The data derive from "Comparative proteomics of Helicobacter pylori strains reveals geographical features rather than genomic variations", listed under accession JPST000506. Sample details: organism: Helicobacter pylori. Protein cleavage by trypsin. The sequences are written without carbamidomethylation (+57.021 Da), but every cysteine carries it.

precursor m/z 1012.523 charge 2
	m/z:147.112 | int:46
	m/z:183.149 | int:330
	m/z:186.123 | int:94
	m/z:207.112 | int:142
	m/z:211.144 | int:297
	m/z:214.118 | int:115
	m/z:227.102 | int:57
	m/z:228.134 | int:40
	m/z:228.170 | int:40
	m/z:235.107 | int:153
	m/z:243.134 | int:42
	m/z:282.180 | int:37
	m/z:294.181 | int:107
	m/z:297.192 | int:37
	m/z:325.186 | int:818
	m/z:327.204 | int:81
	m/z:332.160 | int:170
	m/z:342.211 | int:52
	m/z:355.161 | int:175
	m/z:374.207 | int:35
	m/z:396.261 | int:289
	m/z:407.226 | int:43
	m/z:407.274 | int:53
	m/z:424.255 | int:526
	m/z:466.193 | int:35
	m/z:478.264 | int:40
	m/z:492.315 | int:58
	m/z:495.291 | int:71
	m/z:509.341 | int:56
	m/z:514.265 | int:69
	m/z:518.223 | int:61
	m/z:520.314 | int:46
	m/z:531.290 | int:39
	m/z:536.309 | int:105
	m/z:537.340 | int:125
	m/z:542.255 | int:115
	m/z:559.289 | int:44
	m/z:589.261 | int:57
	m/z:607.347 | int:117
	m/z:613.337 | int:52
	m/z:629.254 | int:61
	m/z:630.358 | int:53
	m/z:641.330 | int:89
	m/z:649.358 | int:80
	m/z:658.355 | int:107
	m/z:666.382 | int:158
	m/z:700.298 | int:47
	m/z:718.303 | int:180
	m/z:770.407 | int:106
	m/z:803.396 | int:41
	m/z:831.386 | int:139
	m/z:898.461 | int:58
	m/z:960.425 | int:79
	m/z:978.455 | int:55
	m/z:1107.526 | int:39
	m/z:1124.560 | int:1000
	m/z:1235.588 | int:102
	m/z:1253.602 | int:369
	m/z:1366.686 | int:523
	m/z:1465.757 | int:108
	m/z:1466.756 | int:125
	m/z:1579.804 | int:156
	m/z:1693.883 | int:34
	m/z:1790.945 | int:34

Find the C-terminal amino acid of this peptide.
Lysine, i.e. K.

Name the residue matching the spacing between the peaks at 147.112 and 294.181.
Peak-to-peak difference 147.069; matches phenylalanine (F), residue mass 147.068.

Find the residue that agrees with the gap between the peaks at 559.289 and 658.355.
The spacing comes out at 99.066. That corresponds to valine (V), residue mass 99.068.

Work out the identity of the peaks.
147.112 y1, 183.149 internal-PL-CO, 186.123 internal-NV-CO, 207.112 a2, 211.144 internal-PL, 214.118 internal-NV, 227.102 internal-EP, 228.134 internal-LN, 235.107 b2, 243.134 internal-LE, 294.181 y2, 325.186 internal-PLN, 327.204 internal-LNV, 332.160 b3, 355.161 internal-PEQ, 374.207 internal-YPL, 424.255 internal-PLNV, 518.223 internal-PEQY, 531.290 a5, 536.309 y4, 537.340 internal-PLNVL, 542.255 b5-NH3, 559.289 b5, 589.261 internal-PEQYA, 607.347 y5, 630.358 a6, 641.330 b6-NH3, 658.355 b6, 666.382 internal-PLNVLE, 718.303 internal-PEQYAE, 770.407 y6, 898.461 y7, 1107.526 y9-NH3, 1124.560 y9, 1235.588 y10-H2O, 1253.602 y10, 1366.686 y11, 1465.757 y12, 1466.756 y12 iso1, 1579.804 y13

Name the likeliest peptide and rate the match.
AYPLNVLEPEQYAELFK (prob. 99%)

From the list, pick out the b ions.
b2, b3, b5 and b6.

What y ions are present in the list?
y1, y2, y4, y5, y6, y7, y9, y10, y11, y12 and y13.

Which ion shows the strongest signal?
Assignment for m/z 1124.560: y9, i.e. the last 9 residues (PEQYAELFK), charge 1+.